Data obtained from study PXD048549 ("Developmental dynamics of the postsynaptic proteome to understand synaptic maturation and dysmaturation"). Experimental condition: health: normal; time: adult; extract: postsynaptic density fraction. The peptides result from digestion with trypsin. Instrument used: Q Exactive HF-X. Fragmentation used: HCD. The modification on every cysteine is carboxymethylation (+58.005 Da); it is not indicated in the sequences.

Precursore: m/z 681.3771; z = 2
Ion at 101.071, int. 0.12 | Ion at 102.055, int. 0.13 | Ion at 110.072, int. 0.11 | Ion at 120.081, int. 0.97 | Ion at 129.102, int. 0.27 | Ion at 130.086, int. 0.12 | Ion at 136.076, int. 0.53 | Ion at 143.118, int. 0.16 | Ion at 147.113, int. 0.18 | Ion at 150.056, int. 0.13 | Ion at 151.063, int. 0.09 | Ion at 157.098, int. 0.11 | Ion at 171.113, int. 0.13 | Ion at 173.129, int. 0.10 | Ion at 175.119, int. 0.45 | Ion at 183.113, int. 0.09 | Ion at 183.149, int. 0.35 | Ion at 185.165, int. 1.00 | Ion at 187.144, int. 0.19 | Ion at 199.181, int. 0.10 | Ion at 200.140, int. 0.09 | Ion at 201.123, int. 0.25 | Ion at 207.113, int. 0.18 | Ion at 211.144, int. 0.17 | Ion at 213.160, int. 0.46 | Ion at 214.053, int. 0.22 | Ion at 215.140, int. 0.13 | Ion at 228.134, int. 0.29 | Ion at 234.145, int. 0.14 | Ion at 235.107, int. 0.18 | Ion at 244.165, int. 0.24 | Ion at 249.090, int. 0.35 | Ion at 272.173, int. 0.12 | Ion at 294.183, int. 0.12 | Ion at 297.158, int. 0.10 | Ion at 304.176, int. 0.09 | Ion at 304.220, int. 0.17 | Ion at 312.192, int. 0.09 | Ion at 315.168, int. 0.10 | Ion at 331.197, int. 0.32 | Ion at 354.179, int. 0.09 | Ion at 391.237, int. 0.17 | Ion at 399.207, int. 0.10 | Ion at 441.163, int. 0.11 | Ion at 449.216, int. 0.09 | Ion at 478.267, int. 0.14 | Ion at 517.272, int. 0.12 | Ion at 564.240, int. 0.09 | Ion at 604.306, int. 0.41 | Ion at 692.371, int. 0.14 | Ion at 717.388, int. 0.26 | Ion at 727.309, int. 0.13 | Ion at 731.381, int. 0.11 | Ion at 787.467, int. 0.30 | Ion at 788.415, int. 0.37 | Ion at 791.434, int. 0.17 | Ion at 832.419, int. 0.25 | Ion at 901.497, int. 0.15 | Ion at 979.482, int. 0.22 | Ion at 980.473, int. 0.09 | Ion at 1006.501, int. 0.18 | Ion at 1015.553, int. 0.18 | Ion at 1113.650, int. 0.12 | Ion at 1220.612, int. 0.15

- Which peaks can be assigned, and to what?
  147.113 y1, 294.183 y2, 391.237 y3, 478.267 y4, 787.467 y7, 1113.650 y10, 249.090 b2, 129.102 y1-H2O, 130.086 y1-NH3, 120.081 immonium F

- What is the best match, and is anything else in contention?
  TM[Oxidation]VNLPVISPFK (prob. 0.99)